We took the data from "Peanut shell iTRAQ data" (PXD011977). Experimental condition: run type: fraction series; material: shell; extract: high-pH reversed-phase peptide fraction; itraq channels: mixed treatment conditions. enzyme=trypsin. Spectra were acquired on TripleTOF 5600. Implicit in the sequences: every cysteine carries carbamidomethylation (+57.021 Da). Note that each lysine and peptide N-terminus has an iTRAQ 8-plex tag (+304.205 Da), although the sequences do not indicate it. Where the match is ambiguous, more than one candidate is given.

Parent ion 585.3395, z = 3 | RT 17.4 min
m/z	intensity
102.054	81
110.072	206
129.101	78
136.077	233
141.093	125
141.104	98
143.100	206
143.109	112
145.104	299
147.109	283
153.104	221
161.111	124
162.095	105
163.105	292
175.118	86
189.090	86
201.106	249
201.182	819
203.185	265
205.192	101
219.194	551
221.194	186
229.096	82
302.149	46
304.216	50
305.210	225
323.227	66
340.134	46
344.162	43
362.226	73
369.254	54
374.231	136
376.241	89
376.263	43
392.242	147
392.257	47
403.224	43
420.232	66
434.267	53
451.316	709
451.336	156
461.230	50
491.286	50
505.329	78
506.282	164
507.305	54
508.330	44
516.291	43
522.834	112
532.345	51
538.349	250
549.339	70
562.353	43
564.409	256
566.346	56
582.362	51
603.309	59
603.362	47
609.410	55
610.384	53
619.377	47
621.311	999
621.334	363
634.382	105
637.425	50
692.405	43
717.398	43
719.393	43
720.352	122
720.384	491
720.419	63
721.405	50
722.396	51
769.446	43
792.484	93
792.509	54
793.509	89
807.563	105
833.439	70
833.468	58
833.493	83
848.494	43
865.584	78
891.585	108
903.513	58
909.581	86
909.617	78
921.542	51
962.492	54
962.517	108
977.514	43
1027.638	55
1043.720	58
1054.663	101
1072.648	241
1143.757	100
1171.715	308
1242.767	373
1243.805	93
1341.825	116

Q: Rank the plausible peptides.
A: SNDVIEPMIK 99%

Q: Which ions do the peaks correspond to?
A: 621.311 b3 | 451.316 y1 | 720.384 b4 | 564.409 y2 | 305.210 tag ion | 506.282 b2 | 392.242 b1 | 962.517 b6 | 792.484 y4 | 102.054 immonium E | 603.309 b3-H2O | 903.513 y5-H2O | 833.468 b5 | 921.542 y5

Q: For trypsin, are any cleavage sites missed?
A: None.